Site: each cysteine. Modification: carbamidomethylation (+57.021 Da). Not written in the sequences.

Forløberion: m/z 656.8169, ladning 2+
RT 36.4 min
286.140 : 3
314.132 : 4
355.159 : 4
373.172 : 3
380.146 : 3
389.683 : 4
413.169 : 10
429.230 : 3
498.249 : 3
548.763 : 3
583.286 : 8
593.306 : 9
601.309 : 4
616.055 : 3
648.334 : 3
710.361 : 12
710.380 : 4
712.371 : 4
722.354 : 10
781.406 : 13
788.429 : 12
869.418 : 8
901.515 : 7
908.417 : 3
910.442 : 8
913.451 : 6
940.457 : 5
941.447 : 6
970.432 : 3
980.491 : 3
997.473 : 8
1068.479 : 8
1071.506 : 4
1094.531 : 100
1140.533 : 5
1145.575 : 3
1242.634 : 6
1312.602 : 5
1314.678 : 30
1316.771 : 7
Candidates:
1) FAPSEAGFTMVR, probable
Mods: none | Error: -6.8 ppm | Bond coverage: 7 of 11 | Protein: Ring hydroxylating diooxygenase (CCNA_00774, A0A0H3C7S2) | Neutral mass: 1311.619 Da
Fragment annotation:
- y6, 710.361
- y7, 781.406
- y8, 910.442
- y9, 997.473
- y10, 1094.531
- y11^2, 583.286
- b9, 908.417
- internal-PSE, 314.132
Probable co-eluting peptide: APDELEAALAASR [z=2] - b4 413.169, y8 788.429, y11 1145.575, y12 1242.634

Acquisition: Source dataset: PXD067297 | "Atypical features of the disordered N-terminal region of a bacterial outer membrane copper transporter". Sample species: Caulobacter vibrioides NA1000. For digestion, trypsin was used. These spectra were measured on timsTOF Pro.